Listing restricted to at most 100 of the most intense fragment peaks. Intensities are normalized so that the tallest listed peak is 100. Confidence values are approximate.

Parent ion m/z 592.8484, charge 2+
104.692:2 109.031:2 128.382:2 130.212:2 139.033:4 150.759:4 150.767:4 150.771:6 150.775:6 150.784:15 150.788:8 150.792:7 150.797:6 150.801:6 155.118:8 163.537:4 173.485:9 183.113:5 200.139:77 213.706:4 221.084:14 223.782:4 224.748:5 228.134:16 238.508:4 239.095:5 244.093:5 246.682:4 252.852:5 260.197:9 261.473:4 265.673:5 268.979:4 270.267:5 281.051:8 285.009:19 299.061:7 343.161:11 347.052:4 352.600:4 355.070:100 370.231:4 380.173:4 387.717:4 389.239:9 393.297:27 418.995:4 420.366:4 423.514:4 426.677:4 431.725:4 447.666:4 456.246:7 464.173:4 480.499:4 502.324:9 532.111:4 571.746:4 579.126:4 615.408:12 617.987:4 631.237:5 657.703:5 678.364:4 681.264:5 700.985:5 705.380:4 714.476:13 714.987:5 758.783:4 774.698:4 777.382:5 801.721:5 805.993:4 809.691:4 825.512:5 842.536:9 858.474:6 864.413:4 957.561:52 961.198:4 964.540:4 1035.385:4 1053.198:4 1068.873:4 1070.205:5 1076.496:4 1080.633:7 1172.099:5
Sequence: NIDQVLLELK (high, 99%)
Modified residues: none
Bond coverage: 7 of 9
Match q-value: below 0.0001
Species: Chlamydomonas reinhardtii
Neutral mass: 1183.682 Da
Identified fragments:
m/z 200.14: a2
m/z 957.56: y8
m/z 228.13: b2
m/z 714.48: y6
m/z 615.41: y5
m/z 343.16: b3
m/z 260.20: y2
m/z 502.32: y4
m/z 842.54: y7
m/z 389.24: y3
m/z 456.25: internal-IDQV
m/z 825.51: y7-NH3

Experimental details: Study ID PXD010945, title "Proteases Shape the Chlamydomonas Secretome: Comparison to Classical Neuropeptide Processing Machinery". Material from Chlamydomonas reinhardtii was analysed. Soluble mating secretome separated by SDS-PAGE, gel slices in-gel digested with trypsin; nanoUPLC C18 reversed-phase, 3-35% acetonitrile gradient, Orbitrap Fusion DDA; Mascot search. Sample conditions: material: soluble secretome of mating gametes; extract: SDS-PAGE gel slice, tryptic digest. The proteins had been digested by trypsin. Acquisition instrument: Orbitrap Fusion.